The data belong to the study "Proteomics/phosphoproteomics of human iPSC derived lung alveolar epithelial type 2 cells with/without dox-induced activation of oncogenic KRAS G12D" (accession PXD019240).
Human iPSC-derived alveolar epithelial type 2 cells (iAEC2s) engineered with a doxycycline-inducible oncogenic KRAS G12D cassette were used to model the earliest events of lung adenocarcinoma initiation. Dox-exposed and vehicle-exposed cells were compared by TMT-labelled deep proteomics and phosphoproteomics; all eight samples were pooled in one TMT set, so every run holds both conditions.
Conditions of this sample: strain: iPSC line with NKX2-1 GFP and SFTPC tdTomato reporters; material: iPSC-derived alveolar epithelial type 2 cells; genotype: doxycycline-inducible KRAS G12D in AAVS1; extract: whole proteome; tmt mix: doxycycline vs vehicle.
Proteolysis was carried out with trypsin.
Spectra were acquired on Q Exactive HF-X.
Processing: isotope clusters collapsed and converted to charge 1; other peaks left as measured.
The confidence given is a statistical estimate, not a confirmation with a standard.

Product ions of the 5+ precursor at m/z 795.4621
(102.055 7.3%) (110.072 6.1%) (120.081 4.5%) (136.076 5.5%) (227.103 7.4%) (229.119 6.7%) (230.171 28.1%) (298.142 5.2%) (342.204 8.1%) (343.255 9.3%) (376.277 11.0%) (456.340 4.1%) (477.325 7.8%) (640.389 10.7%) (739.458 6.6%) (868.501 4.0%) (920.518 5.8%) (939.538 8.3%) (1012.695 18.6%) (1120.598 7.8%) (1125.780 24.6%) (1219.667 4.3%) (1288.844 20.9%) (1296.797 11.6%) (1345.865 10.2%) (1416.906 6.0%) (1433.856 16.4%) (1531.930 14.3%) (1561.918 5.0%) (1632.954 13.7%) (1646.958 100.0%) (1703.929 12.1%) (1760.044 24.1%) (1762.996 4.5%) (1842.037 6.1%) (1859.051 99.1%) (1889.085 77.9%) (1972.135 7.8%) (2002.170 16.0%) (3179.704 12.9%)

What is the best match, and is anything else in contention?
[+229.1629]-IIAQK[+229.1629]IYGADDIELLPEAQHK[+229.1629]AEVYTK[+229.1629]
Match confidence: 0.99

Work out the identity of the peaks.
* 102.06 = imm E
* 110.07 = imm H
* 136.08 = imm Y
* 227.10 = int PE
* 229.12 = int DI
* 230.17 = intact tag
* 298.14 = int PEA
* 343.26 = b1
* 376.28 = y1
* 456.34 = b2
* 477.33 = y2
* 640.39 = y3
* 739.46 = y4
* 868.50 = y5
* 920.52 = int PEAQHK[+229.1629]
* 939.54 = y6
* 1012.70 = b5
* 1125.78 = b6
* 1288.84 = b7
* 1296.80 = y7
* 1345.87 = b8
* 1416.91 = b9
* 1433.86 = y8
* 1531.93 = b10
* 1561.92 = y9
* 1632.95 = y10
* 1646.96 = b11
* 1760.04 = b12
* 1842.04 = y12-NH3
* 1859.05 = y12
* 1889.09 = b13
* 1972.14 = y13
* 2002.17 = b14